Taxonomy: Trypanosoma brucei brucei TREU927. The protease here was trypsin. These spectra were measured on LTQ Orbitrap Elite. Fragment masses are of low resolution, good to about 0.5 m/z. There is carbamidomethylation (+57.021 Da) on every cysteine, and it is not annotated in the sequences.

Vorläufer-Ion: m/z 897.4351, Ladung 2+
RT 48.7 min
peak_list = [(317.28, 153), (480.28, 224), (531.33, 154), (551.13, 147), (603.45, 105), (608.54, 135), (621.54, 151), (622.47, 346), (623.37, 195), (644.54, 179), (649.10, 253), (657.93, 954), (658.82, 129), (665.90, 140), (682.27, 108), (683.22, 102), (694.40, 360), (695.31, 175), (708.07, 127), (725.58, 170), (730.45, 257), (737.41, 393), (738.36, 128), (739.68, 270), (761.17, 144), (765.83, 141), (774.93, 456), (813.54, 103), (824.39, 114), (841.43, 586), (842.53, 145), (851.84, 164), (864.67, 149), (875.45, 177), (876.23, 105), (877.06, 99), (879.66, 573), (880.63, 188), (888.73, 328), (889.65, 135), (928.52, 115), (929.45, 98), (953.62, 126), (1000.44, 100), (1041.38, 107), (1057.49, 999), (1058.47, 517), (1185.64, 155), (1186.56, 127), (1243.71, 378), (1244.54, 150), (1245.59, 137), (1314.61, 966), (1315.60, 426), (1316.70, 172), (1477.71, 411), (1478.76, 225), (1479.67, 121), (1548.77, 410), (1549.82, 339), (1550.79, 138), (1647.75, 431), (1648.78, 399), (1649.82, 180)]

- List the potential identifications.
  RCTLYFSEWAYAVK
Reliability: 99%

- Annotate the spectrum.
  317.28 [y3], 480.28 [y4], 531.33 [b4], 622.47 [b9(2+)], 657.93 [b10(2+)], 694.40 [b5], 695.31 [b5+i], 730.45 [y12-18(2+) or b11-18(2+)], 737.41 [y6], 738.36 [y6+i], 739.68 [y12(2+) or b11(2+)], 774.93 [b12(2+)], 824.39 [b6-17], 841.43 [b6], 842.53 [b6+i], 888.73 [p-18(2+)], 928.52 [b7], 953.62 [y8], 1057.49 [b8], 1058.47 [b8+i], 1243.71 [b9], 1244.54 [b9+i], 1314.61 [b10], 1315.60 [b10+i], 1477.71 [y12], 1478.76 [y12+i], 1548.77 [b12], 1549.82 [b12+i], 1647.75 [b13], 1648.78 [b13+i]

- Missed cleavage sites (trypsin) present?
  Count: 1. Location: after R1.

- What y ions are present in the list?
  y3, y4, y6, y8 and y12.

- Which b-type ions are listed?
  b4, b5, b6, b7, b8, b9, b10, b12 and b13.